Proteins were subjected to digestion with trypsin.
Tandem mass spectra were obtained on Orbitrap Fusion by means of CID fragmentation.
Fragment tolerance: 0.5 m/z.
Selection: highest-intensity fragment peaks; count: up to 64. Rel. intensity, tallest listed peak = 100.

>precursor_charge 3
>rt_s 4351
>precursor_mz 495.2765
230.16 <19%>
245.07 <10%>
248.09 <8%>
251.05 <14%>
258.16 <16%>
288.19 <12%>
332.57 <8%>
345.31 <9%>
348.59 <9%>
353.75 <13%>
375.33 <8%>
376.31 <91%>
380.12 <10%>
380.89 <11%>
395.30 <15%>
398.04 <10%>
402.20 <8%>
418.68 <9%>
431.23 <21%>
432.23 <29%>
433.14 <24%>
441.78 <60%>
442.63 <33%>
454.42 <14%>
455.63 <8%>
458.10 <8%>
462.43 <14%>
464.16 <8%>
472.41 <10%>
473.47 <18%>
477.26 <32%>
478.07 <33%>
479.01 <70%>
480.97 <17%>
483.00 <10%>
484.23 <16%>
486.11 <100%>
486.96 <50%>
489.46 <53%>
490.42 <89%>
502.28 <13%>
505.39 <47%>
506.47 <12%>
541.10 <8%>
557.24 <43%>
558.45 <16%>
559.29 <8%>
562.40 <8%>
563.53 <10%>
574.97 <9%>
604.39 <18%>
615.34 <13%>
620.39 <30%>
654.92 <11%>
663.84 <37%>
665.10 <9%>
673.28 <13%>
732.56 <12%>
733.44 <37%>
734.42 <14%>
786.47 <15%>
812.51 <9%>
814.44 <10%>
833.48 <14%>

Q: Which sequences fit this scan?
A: (+229.16)-RDYSIDEK(+229.16) (confidence 0.99)

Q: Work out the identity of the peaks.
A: 376.31 is y1, 489.46 is precursor-18^3, 490.42 is b6^2, 505.39 is y2, 506.47 is y2 iso1, 620.39 is y3, 733.44 is y4, 734.42 is y4 iso1

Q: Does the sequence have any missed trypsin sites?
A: Count: 1. Location: after R1.

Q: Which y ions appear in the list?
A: y1, y2, y3 and y4.

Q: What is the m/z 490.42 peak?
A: m/z 490.42: b6^2, the first 6 residues (RDYSID), charge 2+.